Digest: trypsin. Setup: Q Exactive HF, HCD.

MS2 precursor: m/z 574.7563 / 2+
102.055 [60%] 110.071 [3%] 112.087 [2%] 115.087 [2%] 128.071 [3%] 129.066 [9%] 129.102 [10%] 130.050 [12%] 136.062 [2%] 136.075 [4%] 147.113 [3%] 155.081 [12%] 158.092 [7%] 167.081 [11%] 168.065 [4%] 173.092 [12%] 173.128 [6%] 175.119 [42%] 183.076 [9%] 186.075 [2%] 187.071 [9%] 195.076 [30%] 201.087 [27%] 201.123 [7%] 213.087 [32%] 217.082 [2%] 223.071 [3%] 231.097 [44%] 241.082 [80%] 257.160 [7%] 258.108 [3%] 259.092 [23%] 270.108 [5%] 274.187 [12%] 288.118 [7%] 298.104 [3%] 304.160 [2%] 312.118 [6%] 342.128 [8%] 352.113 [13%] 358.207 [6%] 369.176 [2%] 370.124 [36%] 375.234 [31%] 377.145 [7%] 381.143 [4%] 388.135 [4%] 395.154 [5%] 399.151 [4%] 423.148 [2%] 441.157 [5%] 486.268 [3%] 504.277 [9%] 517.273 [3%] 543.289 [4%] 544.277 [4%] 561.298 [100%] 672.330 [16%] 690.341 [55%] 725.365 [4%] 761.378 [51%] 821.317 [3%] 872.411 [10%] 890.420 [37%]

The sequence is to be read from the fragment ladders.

A neutral mass of 1147.498 Da follows from the precursor at m/z 574.7563 with charge 2+.

Stepping through the y ions from the C-terminus, beginning from water plus a proton (19.018):
y1 175.119: +156.101 = R
y2 274.187: +99.068 = V
y3 375.234: +101.047 = T
y4 504.277: +129.043 = E
y5 561.298: +57.021 = G
y6 690.341: +129.043 = E
y7 761.378: +71.037 = A
y8 890.420: +129.042 = E
Subtract the last y ion from the whole peptide (MH+): 258.09 = maybe E + E

b series read N-terminus first; origin at a proton (1.007):
b2 259.092: +258.085 = maybe E + E
b3 388.135: +129.043 = E

These steps get as far as [gap 258.085]EAEGETVR, leaving the gaps open.

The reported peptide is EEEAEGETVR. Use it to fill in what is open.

258.085: EE, 258.085 by calculation
Whole peptide: calculated 1147.499 Da, measured 1147.498.

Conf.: firm, 99%
Ion assignments: a(1) (102.055) | immonium R-NH3 (112.087) | y(1)-NH3 (158.092) | int. EA-CO (173.092) | int. TV-CO (173.128) | y(1) (175.119) | int. EA-H2O (183.076) | int. EG (187.071) | int. EA (201.087) | int. TV (201.123) | a(2) (231.097) | b(2)-H2O (241.082) | y(2)-NH3 (257.160) | int. AEG (258.108) | b(2) (259.092) | int. GET-H2O (270.108) | y(2) (274.187) | int. GET (288.118) | y(3)-NH3 (358.207) | b(3)-H2O (370.124) | y(3) (375.234) | b(3) (388.135) | b(4)-H2O (441.157) | y(4)-H2O (486.268) | y(4) (504.277) | y(5)-H2O (543.289) | y(5)-NH3 (544.277) | y(5) (561.298) | y(6)-H2O (672.330) | y(6) (690.341) | y(7) (761.378) | y(8)-H2O (872.411) | y(8) (890.420)